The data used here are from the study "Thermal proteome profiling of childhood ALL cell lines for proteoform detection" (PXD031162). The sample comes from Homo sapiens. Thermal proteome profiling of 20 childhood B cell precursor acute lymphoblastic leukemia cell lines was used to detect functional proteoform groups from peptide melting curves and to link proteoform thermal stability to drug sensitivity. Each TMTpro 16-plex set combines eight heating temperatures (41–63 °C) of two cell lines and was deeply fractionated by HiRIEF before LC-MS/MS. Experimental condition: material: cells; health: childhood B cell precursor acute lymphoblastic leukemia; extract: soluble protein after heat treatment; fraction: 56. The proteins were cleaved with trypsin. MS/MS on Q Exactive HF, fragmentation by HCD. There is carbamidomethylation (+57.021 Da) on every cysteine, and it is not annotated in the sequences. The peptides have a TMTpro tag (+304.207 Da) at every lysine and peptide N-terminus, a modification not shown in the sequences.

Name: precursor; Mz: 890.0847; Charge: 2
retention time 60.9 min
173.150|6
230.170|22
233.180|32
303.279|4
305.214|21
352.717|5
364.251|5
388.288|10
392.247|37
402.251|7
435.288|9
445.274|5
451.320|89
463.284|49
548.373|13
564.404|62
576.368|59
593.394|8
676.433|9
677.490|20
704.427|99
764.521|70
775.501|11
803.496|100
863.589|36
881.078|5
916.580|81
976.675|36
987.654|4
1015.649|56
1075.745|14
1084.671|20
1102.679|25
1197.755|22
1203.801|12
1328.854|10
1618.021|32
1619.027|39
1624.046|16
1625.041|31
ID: SALQVLVSILK
ID confidence: 99%
Alternatives: none in contention
Monoisotopic mass: 1778.1527 Da
Error: +1.2 ppm
Matched intensity: 83%
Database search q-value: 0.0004
Fragment assignments: tag ion (305.214) | a_1 (364.251) | b_1 (392.247) | a_2 (435.288) | b_2-H2O (445.274) | y_1 (451.320) | b_2 (463.284) | a_3 (548.373) | y_2 (564.404) | b_3 (576.368) | y_8-H2O++ (593.394) | a_4 (676.433) | y_3 (677.490) | b_4 (704.427) | y_4 (764.521) | a_5 (775.501) | b_5 (803.496) | y_5 (863.589) | prec-H2O++ (881.078) | b_6 (916.580) | y_6 (976.675) | a_7 (987.654) | b_7 (1015.649) | y_7 (1075.745) | b_8-H2O (1084.671) | b_8 (1102.679) | b_9-H2O (1197.755) | y_8 (1203.801) | b_10 (1328.854)